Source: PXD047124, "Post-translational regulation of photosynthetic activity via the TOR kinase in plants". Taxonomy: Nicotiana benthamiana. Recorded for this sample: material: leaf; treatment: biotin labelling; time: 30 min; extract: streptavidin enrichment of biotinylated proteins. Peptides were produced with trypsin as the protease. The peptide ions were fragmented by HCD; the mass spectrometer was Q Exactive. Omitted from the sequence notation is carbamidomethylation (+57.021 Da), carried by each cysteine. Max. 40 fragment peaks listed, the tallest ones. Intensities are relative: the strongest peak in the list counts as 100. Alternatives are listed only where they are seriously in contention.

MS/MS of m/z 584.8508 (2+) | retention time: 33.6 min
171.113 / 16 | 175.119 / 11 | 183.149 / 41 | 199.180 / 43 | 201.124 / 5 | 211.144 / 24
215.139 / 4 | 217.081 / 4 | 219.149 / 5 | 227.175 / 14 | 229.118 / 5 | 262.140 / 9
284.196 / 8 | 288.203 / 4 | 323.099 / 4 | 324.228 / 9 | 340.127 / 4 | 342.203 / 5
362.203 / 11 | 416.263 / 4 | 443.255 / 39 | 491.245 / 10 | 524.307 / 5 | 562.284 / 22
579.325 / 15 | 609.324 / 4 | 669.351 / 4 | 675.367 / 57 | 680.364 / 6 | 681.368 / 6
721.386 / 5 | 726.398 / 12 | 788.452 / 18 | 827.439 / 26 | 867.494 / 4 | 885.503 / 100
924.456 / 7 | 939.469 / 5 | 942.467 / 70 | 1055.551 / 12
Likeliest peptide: GLIPILAEGSAK
Confidence in the match: 0.50
Other candidates: GLIPLLAEGSAK 0.50
Peak assignments, assuming the first: 171.113 = b2, 183.149 = internal IP-CO, 201.124 = y2-NH3, 211.144 = internal IP, 284.196 = b3, 324.228 = internal LIP, 362.203 = y4, 443.255 = y9(2+), 491.245 = y5, 524.307 = internal PILAE, 562.284 = y6, 675.367 = y7, 788.452 = y8, 867.494 = y9-H2O, 885.503 = y9
Probably mixed in: LLDTFYQIR [z=2] - 175.119 = y1, 227.175 = b2, 288.203 = y2, 342.203 = b3, 416.263 = y3, 579.325 = y4, 726.398 = y5, 827.439 = y6, 942.467 = y7, 1055.551 = y8